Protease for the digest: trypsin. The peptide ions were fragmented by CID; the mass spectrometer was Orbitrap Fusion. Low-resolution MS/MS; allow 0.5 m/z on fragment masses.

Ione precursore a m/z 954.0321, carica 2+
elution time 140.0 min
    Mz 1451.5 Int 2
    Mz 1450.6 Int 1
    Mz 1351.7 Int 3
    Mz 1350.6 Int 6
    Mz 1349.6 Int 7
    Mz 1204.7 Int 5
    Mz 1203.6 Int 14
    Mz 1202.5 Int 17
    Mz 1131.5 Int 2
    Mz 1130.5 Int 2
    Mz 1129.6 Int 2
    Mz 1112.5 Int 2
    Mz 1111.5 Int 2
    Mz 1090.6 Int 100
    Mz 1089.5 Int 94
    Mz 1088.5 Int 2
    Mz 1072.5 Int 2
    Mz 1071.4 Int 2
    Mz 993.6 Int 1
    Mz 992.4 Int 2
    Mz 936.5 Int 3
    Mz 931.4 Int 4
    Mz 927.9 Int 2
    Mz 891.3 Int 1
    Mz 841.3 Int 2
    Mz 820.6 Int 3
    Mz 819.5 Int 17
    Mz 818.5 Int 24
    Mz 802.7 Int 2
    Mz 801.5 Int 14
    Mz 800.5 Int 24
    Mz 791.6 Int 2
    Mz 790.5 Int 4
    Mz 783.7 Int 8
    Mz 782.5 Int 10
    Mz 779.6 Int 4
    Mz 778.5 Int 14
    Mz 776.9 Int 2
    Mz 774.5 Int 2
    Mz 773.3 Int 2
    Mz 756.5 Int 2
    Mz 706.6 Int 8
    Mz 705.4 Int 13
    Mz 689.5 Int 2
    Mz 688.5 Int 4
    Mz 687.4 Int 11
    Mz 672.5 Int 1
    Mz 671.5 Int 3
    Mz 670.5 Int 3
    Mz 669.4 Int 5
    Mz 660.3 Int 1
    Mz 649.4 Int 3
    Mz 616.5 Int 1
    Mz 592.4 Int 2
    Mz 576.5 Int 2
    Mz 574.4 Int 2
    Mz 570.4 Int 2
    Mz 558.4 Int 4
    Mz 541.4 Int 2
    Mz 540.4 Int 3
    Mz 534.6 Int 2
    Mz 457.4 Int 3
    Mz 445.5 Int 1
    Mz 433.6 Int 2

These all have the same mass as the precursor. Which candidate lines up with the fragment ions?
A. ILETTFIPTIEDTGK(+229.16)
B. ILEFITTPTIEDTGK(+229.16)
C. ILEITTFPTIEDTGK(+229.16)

A, which is ILETTFIPTIEDTGK(+229.16).

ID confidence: 0.99
Assigned peaks: 649.4 = y4+, 778.5 = y5+, 1089.5 = y8+, 1202.5 = y9+, 457.4 = b4+, 558.4 = b5+, 705.4 = b6+, 818.5 = b7+, 1129.6 = b10+, 540.4 = b5-H2O+, 687.4 = b6-H2O+, 800.5 = b7-H2O+, 790.5 = a7+, 688.5 = b6-H2O+ isotope, 706.6 = b6+ isotope, 779.6 = y5+ isotope, 801.5 = b7-H2O+ isotope, 1203.6 = y9+ isotope